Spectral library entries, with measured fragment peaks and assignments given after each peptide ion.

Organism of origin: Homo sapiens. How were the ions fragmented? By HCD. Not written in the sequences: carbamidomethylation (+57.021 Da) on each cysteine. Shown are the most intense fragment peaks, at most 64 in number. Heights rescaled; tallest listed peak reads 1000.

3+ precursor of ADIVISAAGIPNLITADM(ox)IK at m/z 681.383
694.35   1000 "y6"
227.18   869
1021.54   779
768.43   746
1131.62   710 "y10"
300.16   611 "b3"
199.18   543
807.43   500 "y7"
212.10   401
399.23   389 "b4"
325.19   384 "internal IPN"
210.19   358
924.49   291
630.35   258 "y6-CH4SO"
558.34   249
400.22   234
136.08   232
129.10   209 "y1-H2O"
593.30   209 "y5"
931.50   199
147.11   183 "y1"
808.45   181
1134.62   175
393.25   170
566.31   111 "y10^2"
512.31   109 "b5"
438.27   108 "internal IPNL"
382.21   105 "internal GIPN"
1135.60   101
1045.55   99
183.15   99
522.26   99 "y4"
239.10   97
657.41   96
211.15   94
920.52   94 "y8"
110.07   91
539.29   90
371.23   88 "a4"
287.14   88 "internal SAAG"
372.23   87
187.14   86
340.26   83
300.19   82
798.45   81
511.27   80
575.31   80
511.78   77
299.06   77
225.04   76
304.16   75
300.12   75
269.13   74
221.09   73
780.44   73
185.17   72
601.34   71
459.26   68
272.16   68 "a3"
495.29   68
445.26   66
283.18   65
213.16   64
440.22   64
Assignment confidence: confident

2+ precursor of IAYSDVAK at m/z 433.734
682.34   1000 "y6"
753.38   823 "y7"
157.13   515 "a2"
519.28   277 "y5"
185.13   259 "b2"
136.08   250 "imm(Y)"
218.15   215 "y2"
366.13   190 "internal YSD"
317.22   175 "y3"
536.23   124
373.17   117 "internal SDVA"
508.24   89
437.16   83
147.11   80 "y1"
348.12   77 "internal YSD-H2O"
437.21   74
129.10   70 "y1-H2O"
302.13   63 "internal SDV"
207.11   60 "internal AY-CO"
465.20   54 "internal YSDV"
235.11   45 "internal AY"
491.21   43
518.23   41
419.16   35
130.09   31 "y1-NH3"
200.14   31 "y2-H2O"
215.10   27 "internal DV"
251.10   27 "internal YS"
607.27   26
664.33   25 "y6-H2O"
438.16   18
187.11   16 "internal DV-CO"
735.37   16 "y7-H2O"
286.14   14 "internal DVA"
444.21   14
322.14   13 "internal AYS"
490.23   13
519.21   13
223.11   13 "internal YS-CO"
589.26   12
562.25   12
707.35   11
426.20   10
Assignment confidence: confident

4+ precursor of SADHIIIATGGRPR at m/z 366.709
253.09   1000 "internal DH"
199.18   938 "internal II-CO"
357.71   756 "y7^2"
131.08   748 "a2"
470.79   673 "y9^2"
414.25   668 "y8^2"
524.25   591 "b5"
290.15   563
411.17   462 "b4"
110.07   422 "imm(H)"
227.18   419 "internal II"
525.30   417
714.41   408 "y7"
527.33   387 "y10^2"
272.17   386 "y2"
322.19   351 "y6^2"
324.13   351 "internal ADH"
697.38   351 "y7-NH3"
643.37   333 "y6"
637.34   306 "b6"
306.12   290
626.34   290 "y6-NH3"
235.08   276
504.24   264
496.25   263 "a5"
542.32   251 "y5"
223.16   249 "internal HI-CO"
175.12   239 "y1"
383.17   216 "a4"
159.08   211 "b2"
225.10   203 "internal DH-CO"
236.07   182
558.30   175
251.15   169 "internal HI"
617.33   166
157.13   161 "internal IA-CO"
185.13   146 "internal IA"
393.15   138 "b4-H2O"
506.24   138 "b5-H2O"
173.13   132
479.22   128
271.66   126 "y5^2"
348.17   116
487.27   112
468.27   112 "y4-NH3"
827.49   104 "y8"
810.46   98 "y8-NH3"
180.08   97
156.08   97
145.10   96 "internal AT-CO"
583.34   94
305.17   93
443.24   92
672.39   92
173.09   90 "internal AT"
671.39   89
386.22   85
348.70   82 "y7-H2O^2"
696.40   82 "y7-H2O"
654.38   80
482.28   76
405.24   74 "y8-H2O^2"
112.09   71 "imm(R-NH3)"
458.24   70
Assignment confidence: confident